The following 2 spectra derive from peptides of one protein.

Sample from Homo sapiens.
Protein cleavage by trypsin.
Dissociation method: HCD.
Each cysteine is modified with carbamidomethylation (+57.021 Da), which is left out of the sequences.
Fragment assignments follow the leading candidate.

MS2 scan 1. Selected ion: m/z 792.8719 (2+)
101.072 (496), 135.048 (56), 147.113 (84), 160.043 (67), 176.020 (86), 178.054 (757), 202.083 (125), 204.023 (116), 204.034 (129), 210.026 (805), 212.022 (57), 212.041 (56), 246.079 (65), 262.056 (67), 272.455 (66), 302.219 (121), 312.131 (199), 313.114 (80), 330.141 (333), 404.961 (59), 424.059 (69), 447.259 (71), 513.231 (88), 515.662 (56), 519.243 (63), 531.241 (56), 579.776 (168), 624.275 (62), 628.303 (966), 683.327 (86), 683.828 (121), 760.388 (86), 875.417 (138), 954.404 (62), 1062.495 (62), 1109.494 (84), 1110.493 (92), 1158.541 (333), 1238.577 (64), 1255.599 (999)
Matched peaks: 1255.60 = y10 | 628.30 = y10++ | 101.07 = immonium Q | 330.14 = b3 | 1158.54 = y9 | 312.13 = b3-H2O | 579.78 = y9++ | 875.42 = y7 | 202.08 = b2 | 683.83 = y11-H2O++ isotope | 760.39 = y6 | 683.33 = y11-H2O++ | 147.11 = y1 | 313.11 = b3-NH3 | 1238.58 = y10-NH3 | 519.24 = y4 | 624.28 = internal PPWDQ
Best match: NSQPPWDQIQEDK
Confidence: near certain

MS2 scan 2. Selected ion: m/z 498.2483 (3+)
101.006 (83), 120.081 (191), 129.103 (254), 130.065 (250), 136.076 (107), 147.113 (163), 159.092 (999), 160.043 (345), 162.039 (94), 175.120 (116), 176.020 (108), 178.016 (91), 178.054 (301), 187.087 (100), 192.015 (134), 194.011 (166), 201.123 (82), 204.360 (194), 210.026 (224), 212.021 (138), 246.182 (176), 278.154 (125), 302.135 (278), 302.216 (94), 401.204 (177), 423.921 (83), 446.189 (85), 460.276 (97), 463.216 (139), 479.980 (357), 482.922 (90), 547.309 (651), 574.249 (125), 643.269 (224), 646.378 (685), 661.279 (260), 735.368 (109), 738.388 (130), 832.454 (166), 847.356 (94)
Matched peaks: 159.09 = immonium W | 646.38 = y6 | 547.31 = y5 | 302.14 = internal VSD | 661.28 = b6 | 129.10 = y1-H2O | 643.27 = b6-H2O | 401.20 = internal VSDV | 246.18 = y2 | 832.45 = y7 | 147.11 = y1 | 574.25 = b5 | 460.28 = y4 | 847.36 = b7 | 446.19 = b4
Best match: KDSDQSWVSDVVK
Confidence: near certain

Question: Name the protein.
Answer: Probable JmjC domain-containing histone demethylation protein 2C (JMJD1C, Q15652).